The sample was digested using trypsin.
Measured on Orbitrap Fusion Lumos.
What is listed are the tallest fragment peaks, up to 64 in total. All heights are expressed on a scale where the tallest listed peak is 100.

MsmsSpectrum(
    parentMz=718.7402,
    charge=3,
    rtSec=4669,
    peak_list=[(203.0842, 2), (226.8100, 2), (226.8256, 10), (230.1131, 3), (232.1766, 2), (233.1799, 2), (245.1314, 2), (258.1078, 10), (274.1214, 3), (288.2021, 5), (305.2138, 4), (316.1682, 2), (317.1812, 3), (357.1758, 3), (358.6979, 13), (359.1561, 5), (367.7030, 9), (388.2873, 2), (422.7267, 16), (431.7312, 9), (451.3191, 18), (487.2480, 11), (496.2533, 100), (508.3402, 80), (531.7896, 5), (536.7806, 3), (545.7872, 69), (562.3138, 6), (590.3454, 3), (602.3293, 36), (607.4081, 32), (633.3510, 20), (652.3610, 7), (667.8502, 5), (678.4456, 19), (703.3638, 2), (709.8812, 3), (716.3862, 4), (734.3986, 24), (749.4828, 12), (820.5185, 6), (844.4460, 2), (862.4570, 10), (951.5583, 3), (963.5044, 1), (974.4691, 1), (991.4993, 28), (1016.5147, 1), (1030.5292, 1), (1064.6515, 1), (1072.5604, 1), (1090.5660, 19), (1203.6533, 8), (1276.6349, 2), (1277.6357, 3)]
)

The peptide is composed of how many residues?
15 residues long.

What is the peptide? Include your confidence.
(+304.21)-EQATQEVLMAAAVGK(+304.21)
Conf.: firm, 99%

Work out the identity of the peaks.
203.0842 MA internal | 230.1131 TQ internal | 245.1314 LM internal | 258.1078 QE internal | 274.1214 MAA internal | 305.2138 whole tag | 316.1682 LMA internal | 357.1758 QEV internal | 359.1561 TQE internal | 451.3191 y1 | 508.3402 y2 | 562.3138 b2 | 607.4081 y3 | 633.3510 b3 | 678.4456 y4 | 716.3862 b4-H2O | 734.3986 b4 | 749.4828 y5 | 820.5185 y6 | 844.4460 b5-H2O | 862.4570 b5 | 951.5583 y7 | 963.5044 a6 | 974.4691 b6-NH3 | 991.4993 b6 | 1064.6515 y8 | 1072.5604 b7-H2O | 1090.5660 b7 | 1203.6533 b8

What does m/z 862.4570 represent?
The peak at m/z 862.4570 belongs to b5, i.e. the first 5 residues (EQATQ), charge 1+.

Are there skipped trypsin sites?
No missed sites.

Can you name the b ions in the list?
b2, b3, b4, b5, b6, b7 and b8.

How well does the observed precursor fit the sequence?
The calculated value is m/z 718.7410, and the resulting error is -1.1 ppm.